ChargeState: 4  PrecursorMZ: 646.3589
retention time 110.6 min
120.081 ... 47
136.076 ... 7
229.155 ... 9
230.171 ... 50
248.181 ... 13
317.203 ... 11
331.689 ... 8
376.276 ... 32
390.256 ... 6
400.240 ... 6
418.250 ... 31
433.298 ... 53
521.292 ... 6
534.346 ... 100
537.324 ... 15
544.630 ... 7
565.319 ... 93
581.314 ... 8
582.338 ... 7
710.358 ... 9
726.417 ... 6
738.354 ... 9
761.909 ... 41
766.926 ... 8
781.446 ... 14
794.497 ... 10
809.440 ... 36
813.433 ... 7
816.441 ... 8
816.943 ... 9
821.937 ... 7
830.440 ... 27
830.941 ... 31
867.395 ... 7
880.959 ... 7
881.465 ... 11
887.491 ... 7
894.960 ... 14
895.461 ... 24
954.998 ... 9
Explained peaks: [(120.08, "immonium F"), (230.17, "cleaved tag"), (317.20, "b1"), (376.28, "y1"), (390.26, "a2"), (400.24, "b2-18"), (418.25, "b2"), (433.30, "y2"), (534.35, "y3"), (537.32, "a3"), (565.32, "b3"), (761.91, "b11^2"), (781.45, "a5"), (794.50, "y5"), (809.44, "b5"), (830.44, "b12^2"), (830.94, "y12^2"), (887.49, "y13^2"), (894.96, "b13^2"), (895.46, "b13^2 isotope")]
Sequence: [+229.1629]-STFPFLESLRDHEFITGK[+229.1629] [99%]
Modifications: a TMT 6/10/11-plex tag on the N-terminus and a TMT 6/10/11-plex tag on K18; Formula: C114[13C]8H186N26[15N]2O33; Error: +4.6 ppm; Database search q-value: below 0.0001; Neutral mass: 2581.406 Da; Order taken from the database: P4-F5, E7-D11, F14-I15

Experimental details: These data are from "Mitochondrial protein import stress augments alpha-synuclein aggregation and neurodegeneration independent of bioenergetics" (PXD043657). The sample derives from Mus musculus. Sample details: material: spinal cord, Triton X-100 insoluble fraction; extract: 0.5% Triton X-100 insoluble fraction. Cleaved with trypsin. Note that the instrument was Orbitrap Fusion Lumos.